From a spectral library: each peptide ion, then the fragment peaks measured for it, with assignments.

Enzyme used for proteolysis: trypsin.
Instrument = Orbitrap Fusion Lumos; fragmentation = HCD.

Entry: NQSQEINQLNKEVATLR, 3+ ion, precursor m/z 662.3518
120.081	18	?
129.103	14	?
132.077	25	?
136.076	19	?
147.113	9	?
175.120	9	y1
191.118	13	?
199.181	9	?
209.056	10	?
219.114	21	?
226.083	27	b2-NH3
242.151	10	int(QL)
243.110	37	b2
254.151	36	?
343.199	9	?
395.205	9	?
460.290	13	y4
489.252	20	?
559.359	10	y5
643.367	22	y11(2+)
645.331	10	?
650.676	13	?
651.007	18	?
679.354	15	?
688.402	11	y6
699.909	21	y12(2+)
750.393	15	?
764.431	23	y13(2+)
816.402	14	?
819.948	11	y14-NH3(2+)
828.460	24	y14(2+)
863.467	11	y15-NH3(2+)
865.419	32	?
871.977	100	y15(2+)
915.472	9	?
930.540	10	y8
940.998	21	?
977.496	52	?
993.479	20	?
1048.535	18	?
Confidence: near certain

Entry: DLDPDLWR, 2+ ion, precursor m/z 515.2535
84.045	8	?
84.081	12	?
86.097	95	Imm-L/I
102.055	8	?
104.053	21	?
120.081	36	?
129.103	23	?
130.087	8	?
136.076	18	?
143.118	33	?
147.113	14	?
157.134	7	?
159.092	10	Imm-W
170.093	8	?
171.113	9	?
171.150	38	?
172.116	16	?
173.129	7	?
175.120	15	y1
199.145	15	?
199.181	11	?
201.124	66	a2
217.138	100	?
229.119	17	b2
245.133	30	?
284.162	12	?
343.686	11	y5(2+)
357.251	19	?
391.264	11	?
444.283	12	?
474.284	8	y3
543.352	14	?
616.379	10	?
617.327	17	?
674.392	26	?
686.364	40	y5
730.411	14	?
787.477	51	?
801.391	11	y6
832.458	22	?
Confidence: near certain

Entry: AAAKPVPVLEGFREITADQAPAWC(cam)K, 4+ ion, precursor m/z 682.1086
120.081	34	Imm-F
129.103	38	y1-H2O
136.076	38	?
147.113	14	y1
159.092	19	Imm-W
173.129	12	?
175.119	15	?
185.165	13	?
199.181	12	?
200.140	17	int(AK)
201.124	16	?
233.166	18	?
244.093	13	int(DQ)
249.161	16	?
307.144	13	y2
316.152	12	?
318.198	14	b7(2+)
331.161	41	y5(2+)
493.224	15	y3
538.336	19	b6
630.389	16	?
659.373	18	?
661.314	100	y5
731.431	18	?
732.352	19	y6
734.457	25	b8
759.415	24	?
789.954	20	b15(2+)
827.952	16	?
830.504	15	?
840.476	15	b16(2+)
875.997	15	b17(2+)
883.937	17	?
884.435	33	?
901.536	15	?
933.510	24	b18(2+)
944.553	19	?
987.510	14	?
997.536	14	b19(2+)
1033.547	17	?
Confidence: near certain